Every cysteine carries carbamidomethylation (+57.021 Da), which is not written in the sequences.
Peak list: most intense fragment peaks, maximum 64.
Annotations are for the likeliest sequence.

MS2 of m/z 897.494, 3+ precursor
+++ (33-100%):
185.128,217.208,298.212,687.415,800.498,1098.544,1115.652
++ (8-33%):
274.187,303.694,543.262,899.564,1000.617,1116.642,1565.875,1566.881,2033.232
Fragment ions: y6 at 687.415, y7 +L at 800.498, y8 +V at 899.564, y9 +T at 1000.617, y10 +D at 1115.652, y14 at 1565.875, b2 +AI at 185.128, b3 +I at 298.212, int. PGM[+15.9949]LQ at 543.262, y14 isotope at 1566.881
Interpretation: AIIVADPGM[+15.9949]LQFGFVDTVLAQLSLR (good, 90%)
PTMs: oxidation on M9
Formula: C123H200N30O35S
Matched intensity: 66%
Protein: Aldehyde-alcohol dehydrogenase (adhE, A0AAX1K2M4)
Protein's organism: Streptococcus mutans
Measured neutral mass: 2689.460 Da

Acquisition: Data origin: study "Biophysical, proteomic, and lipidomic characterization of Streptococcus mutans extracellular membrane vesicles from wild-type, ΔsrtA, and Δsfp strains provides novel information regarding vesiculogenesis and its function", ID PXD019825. Taxon: Streptococcus mutans serotype C. Recorded for this sample: material: cytoplasmic membrane; medium: Terleckyj defined medium; genotype: sfp deletion. Protease used: trypsin. The measurements were made on Q Exactive HF.